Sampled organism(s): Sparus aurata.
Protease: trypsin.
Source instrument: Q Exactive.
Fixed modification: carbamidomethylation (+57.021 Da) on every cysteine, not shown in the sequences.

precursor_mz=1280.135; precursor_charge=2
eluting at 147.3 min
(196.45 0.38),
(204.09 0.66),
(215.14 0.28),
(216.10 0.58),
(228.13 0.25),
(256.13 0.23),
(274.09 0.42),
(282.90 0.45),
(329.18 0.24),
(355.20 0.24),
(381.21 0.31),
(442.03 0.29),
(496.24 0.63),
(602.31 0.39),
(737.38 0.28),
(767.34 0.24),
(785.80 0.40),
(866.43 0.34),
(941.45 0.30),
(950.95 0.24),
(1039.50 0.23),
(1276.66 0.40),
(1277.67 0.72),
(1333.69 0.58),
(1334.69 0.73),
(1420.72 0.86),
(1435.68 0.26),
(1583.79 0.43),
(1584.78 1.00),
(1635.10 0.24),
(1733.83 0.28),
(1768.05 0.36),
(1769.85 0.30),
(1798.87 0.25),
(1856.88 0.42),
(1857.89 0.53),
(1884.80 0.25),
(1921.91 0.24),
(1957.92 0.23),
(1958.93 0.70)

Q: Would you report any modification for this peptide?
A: The answer is no.

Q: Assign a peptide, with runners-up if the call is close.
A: SSVSQLTSWYSGPSLLEQIDSFK, confident

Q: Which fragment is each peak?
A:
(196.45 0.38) [?],
(204.09 0.66) [?],
(215.14 0.28) [?],
(216.10 0.58) [?],
(228.13 0.25) [?],
(256.13 0.23) [b_3-H2O],
(274.09 0.42) [?],
(282.90 0.45) [?],
(329.18 0.24) [SQL internal],
(355.20 0.24) [GPSL internal],
(381.21 0.31) [y_3],
(442.03 0.29) [?],
(496.24 0.63) [y_4],
(602.31 0.39) [b_6],
(737.38 0.28) [y_6],
(767.34 0.24) [?],
(785.80 0.40) [?],
(866.43 0.34) [y_7],
(941.45 0.30) [?],
(950.95 0.24) [?],
(1039.50 0.23) [?],
(1276.66 0.40) [y_11],
(1277.67 0.72) [?],
(1333.69 0.58) [y_12],
(1334.69 0.73) [y_12 13C],
(1420.72 0.86) [y_13],
(1435.68 0.26) [?],
(1583.79 0.43) [y_14],
(1584.78 1.00) [?],
(1635.10 0.24) [?],
(1733.83 0.28) [?],
(1768.05 0.36) [?],
(1769.85 0.30) [y_15],
(1798.87 0.25) [?],
(1856.88 0.42) [y_16],
(1857.89 0.53) [y_16 13C],
(1884.80 0.25) [?],
(1921.91 0.24) [?],
(1957.92 0.23) [y_17],
(1958.93 0.70) [?]